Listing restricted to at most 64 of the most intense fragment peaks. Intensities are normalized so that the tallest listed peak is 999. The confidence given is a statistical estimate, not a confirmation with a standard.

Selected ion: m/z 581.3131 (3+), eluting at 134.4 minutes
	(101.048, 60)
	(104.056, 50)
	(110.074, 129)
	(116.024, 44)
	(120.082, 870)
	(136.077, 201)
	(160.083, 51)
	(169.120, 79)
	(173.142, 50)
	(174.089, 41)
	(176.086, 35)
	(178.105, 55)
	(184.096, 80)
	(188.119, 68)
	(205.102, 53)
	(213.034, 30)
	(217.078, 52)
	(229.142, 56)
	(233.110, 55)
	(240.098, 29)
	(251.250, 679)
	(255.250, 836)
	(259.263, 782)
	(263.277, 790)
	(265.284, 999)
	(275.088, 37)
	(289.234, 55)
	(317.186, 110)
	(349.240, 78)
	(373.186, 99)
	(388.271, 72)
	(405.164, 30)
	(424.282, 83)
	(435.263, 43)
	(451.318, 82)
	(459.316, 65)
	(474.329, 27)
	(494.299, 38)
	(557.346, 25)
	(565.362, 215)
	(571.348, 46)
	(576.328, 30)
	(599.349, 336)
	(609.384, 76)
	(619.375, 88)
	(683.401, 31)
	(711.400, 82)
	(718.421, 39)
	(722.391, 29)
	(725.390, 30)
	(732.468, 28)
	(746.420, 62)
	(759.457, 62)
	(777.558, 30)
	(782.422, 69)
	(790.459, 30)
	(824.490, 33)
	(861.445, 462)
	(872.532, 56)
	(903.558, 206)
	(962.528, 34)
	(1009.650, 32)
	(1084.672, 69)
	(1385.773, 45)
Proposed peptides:
  [TMTpro]-FFFDVGC[Carbamidomethyl]NK[TMTpro] - very high, 99%
PTMs: a TMTpro tag on the N-terminus, carbamidomethylation on C7 and a TMTpro tag on K9; Elemental formula: C69[13C]14H122N14[15N]4O20S; Mass error: +1.2 ppm; Matched intensity: 25%; Cleavages seen: 7 of 8; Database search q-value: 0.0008; Measured neutral mass: 1740.917 Da
Matched peaks: 120.082 [immonium F] | 424.282 [a1] | 451.318 [y1] | 565.362 [y2] | 571.348 [a2] | 599.349 [b2] | 718.421 [a3] | 725.390 [y3] | 746.420 [b3] | 782.422 [y4] | 861.445 [b4]

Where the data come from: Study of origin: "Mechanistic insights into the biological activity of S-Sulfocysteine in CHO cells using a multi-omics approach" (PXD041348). The sample was sourced from Cricetulus griseus. Sample details: run type: fraction series; strain: CHO-K1 GS; material: cells; extract: tryptic peptides, high pH reversed-phase fraction; fraction: fraction 4. enzyme=trypsin. The measurements were made on timsTOF Pro.